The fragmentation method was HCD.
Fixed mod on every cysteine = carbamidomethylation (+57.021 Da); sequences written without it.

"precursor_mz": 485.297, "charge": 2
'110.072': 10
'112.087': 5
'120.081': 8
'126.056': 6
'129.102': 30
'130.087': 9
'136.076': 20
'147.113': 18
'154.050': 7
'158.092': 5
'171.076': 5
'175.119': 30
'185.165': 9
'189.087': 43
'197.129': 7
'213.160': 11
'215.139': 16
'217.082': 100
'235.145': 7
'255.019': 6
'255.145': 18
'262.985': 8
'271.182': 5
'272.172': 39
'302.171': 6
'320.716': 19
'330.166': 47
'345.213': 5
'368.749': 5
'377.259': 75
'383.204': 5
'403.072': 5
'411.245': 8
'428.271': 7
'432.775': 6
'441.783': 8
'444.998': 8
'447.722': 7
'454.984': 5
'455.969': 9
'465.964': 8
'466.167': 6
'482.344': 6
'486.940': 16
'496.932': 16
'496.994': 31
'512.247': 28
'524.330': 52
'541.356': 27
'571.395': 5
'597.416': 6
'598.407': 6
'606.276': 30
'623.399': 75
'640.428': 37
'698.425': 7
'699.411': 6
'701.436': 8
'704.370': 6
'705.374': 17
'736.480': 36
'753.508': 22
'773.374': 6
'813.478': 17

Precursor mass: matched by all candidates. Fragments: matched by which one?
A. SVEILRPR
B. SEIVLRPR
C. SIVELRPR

B = SEIVLRPR. A count of matched b and y ions gives 7 for A, 13 for B and 7 for C.

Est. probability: 99%
What each peak is:
* 175.119 = y1
* 272.172 = y2
* 428.271 = y3
* 541.356 = y4
* 271.182 = y4 2+
* 640.428 = y5
* 320.716 = y5 2+
* 753.508 = y6
* 377.259 = y6 2+
* 441.783 = y7 2+
* 217.082 = b2
* 330.166 = b3
* 698.425 = b6
* 158.092 = y1-NH3
* 255.145 = y2-NH3
* 411.245 = y3-NH3
* 524.330 = y4-NH3
* 623.399 = y5-NH3
* 736.480 = y6-NH3
* 368.749 = y6-NH3 2+
* 432.775 = y7-H2O 2+
* 189.087 = a2
* 302.171 = a3
* 185.165 = internal IV-CO
* 213.160 = internal IV
* 482.344 = internal IVLR
* 112.087 = Imm-R-NH3